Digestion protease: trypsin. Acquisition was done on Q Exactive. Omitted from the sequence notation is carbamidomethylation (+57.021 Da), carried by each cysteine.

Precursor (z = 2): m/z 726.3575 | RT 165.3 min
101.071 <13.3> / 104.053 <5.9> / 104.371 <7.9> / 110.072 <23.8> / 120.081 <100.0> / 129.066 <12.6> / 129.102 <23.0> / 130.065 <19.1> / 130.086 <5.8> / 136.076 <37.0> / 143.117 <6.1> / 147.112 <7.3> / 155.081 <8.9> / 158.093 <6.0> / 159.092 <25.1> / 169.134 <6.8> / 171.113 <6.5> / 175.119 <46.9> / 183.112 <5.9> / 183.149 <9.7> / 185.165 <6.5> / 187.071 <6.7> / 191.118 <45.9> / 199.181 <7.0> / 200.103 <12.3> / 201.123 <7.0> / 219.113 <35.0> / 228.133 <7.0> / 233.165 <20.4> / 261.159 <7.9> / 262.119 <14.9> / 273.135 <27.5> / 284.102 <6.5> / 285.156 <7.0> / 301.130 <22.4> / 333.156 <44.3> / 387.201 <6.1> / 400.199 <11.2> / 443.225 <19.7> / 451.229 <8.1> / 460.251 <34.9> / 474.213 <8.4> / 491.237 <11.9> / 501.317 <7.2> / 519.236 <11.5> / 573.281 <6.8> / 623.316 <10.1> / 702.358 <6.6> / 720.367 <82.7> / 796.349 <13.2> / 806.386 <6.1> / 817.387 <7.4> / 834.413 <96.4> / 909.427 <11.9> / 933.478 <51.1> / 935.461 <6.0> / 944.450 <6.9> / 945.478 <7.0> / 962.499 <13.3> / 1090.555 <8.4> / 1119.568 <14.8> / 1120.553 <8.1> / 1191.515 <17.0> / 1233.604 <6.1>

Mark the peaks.
175.119  y1 +R
460.251  y4 +PST
623.316  y5 +Y
720.367  y6 +P
834.413  y7 +N
933.478  y8 +V
1119.568  y9 +W
1233.604  y10 +N
219.113  b2 +AF
333.156  b3 +N
519.236  b4 +W
158.093  y1-NH3
443.225  y4-NH3
702.358  y6-H2O
817.387  y7-NH3
191.118  a2
491.237  a4
262.119  FN internal
273.135  NW-CO internal
301.130  NW internal
400.199  NWV internal
120.081  immonium F
136.076  immonium Y
159.092  immonium W

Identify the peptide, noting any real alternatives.
AFNWVNPYPSTR
How sure: very strong

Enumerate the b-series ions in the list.
b2, b3 and b4.

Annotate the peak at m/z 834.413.
Identity of m/z 834.413: y7 - the last 7 residues (NPYPSTR), charge 1+.

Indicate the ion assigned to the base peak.
m/z 120.081 is immonium F: the immonium ion of phenylalanine.

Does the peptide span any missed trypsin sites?
No, none.